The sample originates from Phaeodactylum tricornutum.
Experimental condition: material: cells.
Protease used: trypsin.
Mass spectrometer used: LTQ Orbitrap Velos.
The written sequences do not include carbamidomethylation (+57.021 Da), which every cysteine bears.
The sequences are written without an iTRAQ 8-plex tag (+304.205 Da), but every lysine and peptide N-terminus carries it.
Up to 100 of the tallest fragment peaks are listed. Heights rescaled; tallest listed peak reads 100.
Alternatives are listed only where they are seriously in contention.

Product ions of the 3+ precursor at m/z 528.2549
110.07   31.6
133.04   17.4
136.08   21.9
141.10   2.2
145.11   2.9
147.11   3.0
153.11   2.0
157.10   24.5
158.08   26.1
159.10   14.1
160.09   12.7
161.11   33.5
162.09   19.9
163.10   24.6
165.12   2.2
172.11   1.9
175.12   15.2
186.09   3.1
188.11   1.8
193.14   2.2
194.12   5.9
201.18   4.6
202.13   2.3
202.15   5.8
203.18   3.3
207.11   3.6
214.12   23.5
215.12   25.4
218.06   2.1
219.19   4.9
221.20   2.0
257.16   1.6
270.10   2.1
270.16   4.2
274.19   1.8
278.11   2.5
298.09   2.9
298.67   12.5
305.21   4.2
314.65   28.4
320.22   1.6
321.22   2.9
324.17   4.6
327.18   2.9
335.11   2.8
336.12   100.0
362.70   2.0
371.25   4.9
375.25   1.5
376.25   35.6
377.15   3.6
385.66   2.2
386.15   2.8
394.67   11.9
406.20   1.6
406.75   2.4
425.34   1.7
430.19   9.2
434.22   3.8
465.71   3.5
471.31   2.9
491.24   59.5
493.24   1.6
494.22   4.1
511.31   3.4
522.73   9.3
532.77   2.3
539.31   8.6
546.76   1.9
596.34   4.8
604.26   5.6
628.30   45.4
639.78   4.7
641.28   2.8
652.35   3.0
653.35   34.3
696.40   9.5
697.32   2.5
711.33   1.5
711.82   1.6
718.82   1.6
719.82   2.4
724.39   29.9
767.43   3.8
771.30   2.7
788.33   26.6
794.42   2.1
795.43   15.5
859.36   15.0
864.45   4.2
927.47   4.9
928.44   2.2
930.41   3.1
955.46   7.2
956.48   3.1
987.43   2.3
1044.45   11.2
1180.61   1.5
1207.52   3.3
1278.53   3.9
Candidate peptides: {"AYGGAACHGCVR": 0.99}
Modifications: only the fixed ones; Theoretical neutral mass: 1581.7447 Da; Explained intensity: 52%; Taxon: Phaeodactylum tricornutum; Measured neutral mass: 1581.743 Da; Residues whose order the peaks leave open: none
Annotated peaks:
175.12 → y1 +R
274.19 → y2 +V
434.22 → y3 +C
491.24 → y4 +G
628.30 → y5 +H
314.65 → y5(2+)
788.33 → y6 +C
394.67 → y6(2+)
859.36 → y7 +A
430.19 → y7(2+)
930.41 → y8 +A
465.71 → y8(2+)
987.43 → y9 +G
494.22 → y9(2+)
1044.45 → y10 +G
522.73 → y10(2+)
1207.52 → y11 +Y
604.26 → y11(2+)
376.25 → b1 +A
539.31 → b2 +Y
596.34 → b3 +G
653.35 → b4 +G
724.39 → b5 +A
795.43 → b6 +A
955.46 → b7 +C
546.76 → b8(2+) +H
257.16 → y2-NH3
771.30 → y6-NH3
386.15 → y6-NH3(2+)
696.40 → a5
767.43 → a6
927.47 → a7
186.09 → internal GGA
218.06 → internal GC
270.10 → internal CH-CO
278.11 → internal YGG
298.09 → internal CH
110.07 → immonium H
133.04 → immonium C(cam)
136.08 → immonium Y